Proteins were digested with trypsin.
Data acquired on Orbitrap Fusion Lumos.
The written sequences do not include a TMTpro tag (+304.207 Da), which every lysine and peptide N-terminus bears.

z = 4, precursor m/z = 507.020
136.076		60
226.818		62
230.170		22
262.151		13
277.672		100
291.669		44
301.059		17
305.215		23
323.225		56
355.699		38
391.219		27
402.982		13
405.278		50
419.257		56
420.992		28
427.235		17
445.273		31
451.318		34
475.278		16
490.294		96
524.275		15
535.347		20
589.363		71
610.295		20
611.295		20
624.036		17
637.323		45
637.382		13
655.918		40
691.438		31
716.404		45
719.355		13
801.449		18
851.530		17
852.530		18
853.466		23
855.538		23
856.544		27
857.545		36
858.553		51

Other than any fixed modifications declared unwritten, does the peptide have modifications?
Nope.

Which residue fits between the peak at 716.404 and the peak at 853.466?
The gap is 137.062, which matches histidine (H), residue mass 137.059.

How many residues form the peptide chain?
A total of 16 residues.

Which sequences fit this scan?
NAVYPEGHHGNAVLSR (0.99)

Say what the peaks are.
262.151 y2 | 716.404 y7 | 853.466 y8 | 427.235 y8(2+) | 524.275 y10(2+) | 637.323 y12(2+) | 419.257 b1 | 490.294 b2 | 589.363 b3 | 136.076 imm(Y) | 305.215 tag ion

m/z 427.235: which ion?
The peak at m/z 427.235 belongs to y8(2+), i.e. the last 8 residues (HGNAVLSR), charge 2+.

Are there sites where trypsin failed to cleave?
None.

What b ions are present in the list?
b1, b2 and b3.

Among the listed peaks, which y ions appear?
y2, y7, y8, y10 and y12.